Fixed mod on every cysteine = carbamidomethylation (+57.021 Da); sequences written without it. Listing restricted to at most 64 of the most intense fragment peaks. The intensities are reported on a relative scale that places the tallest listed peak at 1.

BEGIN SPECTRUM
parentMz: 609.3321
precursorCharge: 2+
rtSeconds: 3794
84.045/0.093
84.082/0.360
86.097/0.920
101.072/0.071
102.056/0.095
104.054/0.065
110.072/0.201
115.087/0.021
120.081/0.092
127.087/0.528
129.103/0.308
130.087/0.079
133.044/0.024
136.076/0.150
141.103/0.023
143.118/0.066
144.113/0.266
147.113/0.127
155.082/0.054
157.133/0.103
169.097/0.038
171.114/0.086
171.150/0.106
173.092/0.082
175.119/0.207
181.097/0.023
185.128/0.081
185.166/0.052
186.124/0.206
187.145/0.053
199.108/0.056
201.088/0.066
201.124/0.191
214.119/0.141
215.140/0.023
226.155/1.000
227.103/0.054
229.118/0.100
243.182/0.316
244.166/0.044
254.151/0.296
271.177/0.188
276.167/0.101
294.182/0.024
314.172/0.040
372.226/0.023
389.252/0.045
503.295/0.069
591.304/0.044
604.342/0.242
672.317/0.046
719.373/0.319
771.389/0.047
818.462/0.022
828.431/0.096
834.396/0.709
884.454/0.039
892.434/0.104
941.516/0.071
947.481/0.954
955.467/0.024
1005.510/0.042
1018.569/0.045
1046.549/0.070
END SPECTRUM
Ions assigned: y1 = 175.119, y2 = 276.167, y3 = 389.252, y4 = 503.295, y5 = 604.342, y6 = 719.373, y7 = 834.396, y8 = 947.481, y9 = 1046.549, b2 = 271.177, y3-17 = 372.226, b2-17 = 254.151, a1 = 144.113, a2 = 243.182, IT-28 internal = 187.145, ID-28 internal = 201.124, IT internal = 215.140, ID internal = 229.118, K-17 immonium = 84.082, L/I immonium = 86.097
Suggested sequence: (carb)-KVIDDTNITR
Reliability: confident
Mods: carbamylation on the N-terminus
Elemental formula: C50H88N16O19
Theoretical neutral mass: 1216.6412 Da
Precursor mass error: +7.0 ppm
Matched intensity: 53%
From protein: Keratin, type I cytoskeletal 18 (KRT18, P05783)
Protein positions: 187-196
Organism: Homo sapiens
Precursor neutral mass: 1216.650 Da
Order not shown by the fragments: none

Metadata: Sample source (organism): Homo sapiens. The sample: material: cell line; strain: OVCAR3. Digested with trypsin. Tandem mass spectra were obtained by HCD.